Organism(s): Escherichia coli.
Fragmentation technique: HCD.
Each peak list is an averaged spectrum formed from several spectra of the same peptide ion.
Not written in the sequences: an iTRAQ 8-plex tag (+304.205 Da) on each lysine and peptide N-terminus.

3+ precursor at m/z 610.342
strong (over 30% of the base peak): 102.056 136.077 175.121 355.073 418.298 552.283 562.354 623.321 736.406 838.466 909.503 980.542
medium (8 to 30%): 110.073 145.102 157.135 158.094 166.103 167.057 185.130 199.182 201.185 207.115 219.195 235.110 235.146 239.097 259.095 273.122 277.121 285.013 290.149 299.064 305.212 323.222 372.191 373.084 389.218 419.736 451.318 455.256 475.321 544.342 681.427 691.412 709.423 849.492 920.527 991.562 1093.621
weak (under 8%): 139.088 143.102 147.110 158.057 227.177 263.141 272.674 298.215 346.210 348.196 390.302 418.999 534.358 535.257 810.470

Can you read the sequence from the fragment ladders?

Charge 3+ and m/z 610.342 put the neutral mass of the precursor at 1828.004 Da.

y fragments, read from the C-terminus, starting with one water and one proton (19.018):
y1 175.121: +156.103 = R
y2 290.149: +115.028 = D
y3 389.218: +99.069 = V
y4 552.283: +163.065 = Y
y5 623.321: +71.038 = A
y6 736.406: +113.085 = L/I
y7 849.492: +113.086 = L/I
y8 920.527: +71.035 = A
y9 991.562: +71.035 = A
Beyond the last y ion, up to the whole peptide (MH+): 837.45 = a gap that this step does not resolve

With a proton (1.007) as the starting point, the b ladder from the N-terminus reads:
b1 418.298: +417.291 = L/I with the terminal +304.21
b2 475.321: +57.023 = G
b3 562.354: +87.033 = S
b4 709.423: +147.069 = F
b5 838.466: +129.043 = E
b6 909.503: +71.037 = A
b7 980.542: +71.039 = A
b8 1093.621: +113.079 = L/I

The matched peptide is IGSFEAALLAYVDR, calculated mass 1828.004 Da. These steps cannot tell L from I.

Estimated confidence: 99%
Fragment assignments: 175.121 (y1), 290.149 (y2), 389.218 (y3), 552.283 (y4), 623.321 (y5), 736.406 (y6), 849.492 (y7), 920.527 (y8), 991.562 (y9), 418.298 (b1), 475.321 (b2), 562.354 (b3), 709.423 (b4), 838.466 (b5), 909.503 (b6), 980.542 (b7), 1093.621 (b8), 158.094 (y1-NH3), 273.122 (y2-NH3), 372.191 (y3-NH3), 535.257 (y4-NH3), 544.342 (b3-H2O), 691.412 (b4-H2O), 390.302 (a1), 534.358 (a3), 681.427 (a4), 810.470 (a5), 157.135 (internal-AL-CO), 185.130 (internal-AL), 199.182 (internal-LL-CO), 207.115 (internal-SF-CO), 227.177 (internal-LL), 235.110 (internal-SF), 235.146 (internal-YV-CO), 263.141 (internal-YV), 277.121 (internal-FE), 298.215 (internal-ALL), 348.196 (internal-LAY), 102.056 (Imm-E), 136.077 (Imm-Y), 305.212 (cleaved tag)